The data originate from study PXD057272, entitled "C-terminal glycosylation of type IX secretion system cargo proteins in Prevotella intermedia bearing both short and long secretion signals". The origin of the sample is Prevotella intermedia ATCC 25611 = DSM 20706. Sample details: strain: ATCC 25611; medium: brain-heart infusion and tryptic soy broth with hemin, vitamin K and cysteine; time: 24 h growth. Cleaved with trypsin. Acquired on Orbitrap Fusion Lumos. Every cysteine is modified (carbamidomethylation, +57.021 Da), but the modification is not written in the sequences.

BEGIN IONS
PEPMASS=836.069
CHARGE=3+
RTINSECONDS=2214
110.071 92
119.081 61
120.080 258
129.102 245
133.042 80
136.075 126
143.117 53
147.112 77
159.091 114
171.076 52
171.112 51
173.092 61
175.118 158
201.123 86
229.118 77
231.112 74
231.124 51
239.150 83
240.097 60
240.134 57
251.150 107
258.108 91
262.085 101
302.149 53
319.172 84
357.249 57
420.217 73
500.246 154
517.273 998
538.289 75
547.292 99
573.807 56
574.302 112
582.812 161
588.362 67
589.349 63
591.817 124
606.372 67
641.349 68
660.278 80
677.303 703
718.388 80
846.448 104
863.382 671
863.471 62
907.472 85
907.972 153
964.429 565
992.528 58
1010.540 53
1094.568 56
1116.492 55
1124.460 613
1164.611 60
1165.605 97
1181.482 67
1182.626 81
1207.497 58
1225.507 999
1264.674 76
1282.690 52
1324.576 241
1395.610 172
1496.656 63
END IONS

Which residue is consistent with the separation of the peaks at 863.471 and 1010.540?
The two peaks differ by 147.069; this matches phenylalanine (F), residue mass 147.068.

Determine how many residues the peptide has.
21 residues long.

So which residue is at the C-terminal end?
Arginine, written R.

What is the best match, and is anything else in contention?
QKHLVEQFTAVTCTWCPTGSR
Confidence: 99%

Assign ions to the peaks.
175.118 [y1 +R], 319.172 [y3 +GS], 420.217 [y4 +T], 517.273 [y5 +P], 677.303 [y6 +C], 863.382 [y7 +W], 964.429 [y8 +T], 1124.460 [y9 +C], 1225.507 [y10 +T], 1324.576 [y11 +V], 1395.610 [y12 +A], 1496.656 [y13 +T], 606.372 [b5], 863.471 [b7 +EQ], 1010.540 [b8 +F], 1182.626 [b10 +TA], 591.817 [b10++], 641.349 [b11++ +V], 302.149 [y3-NH3], 500.246 [y5-NH3], 660.278 [y6-NH3], 1207.497 [y10-H2O], 239.150 [b2-H2O], 240.134 [b2-NH3], 120.080 [b2-H2O++], 588.362 [b5-H2O], 589.349 [b5-NH3], 718.388 [b6-NH3], 846.448 [b7-NH3], 992.528 [b8-H2O], 1094.568 [b9-NH3], 547.292 [b9-H2O++], 1164.611 [b10-H2O], 1165.605 [b10-NH3], 582.812 [b10-H2O++], 1264.674 [b11-NH3], 143.117 [AV-CO internal], 171.112 [AV internal], 173.092 [TA internal], 201.123 [VT internal], 229.118 [VE internal], 240.097 [EQ-H2O internal], 251.150 [HL internal], 258.108 [EQ internal], 262.085 [TC internal], 110.071 [imm H], 133.042 [imm C(cam)], 159.091 [imm W]

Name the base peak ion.
You are looking at y10 at m/z 1225.507, which corresponds to the last 10 residues (TCTWCPTGSR), charge 1+.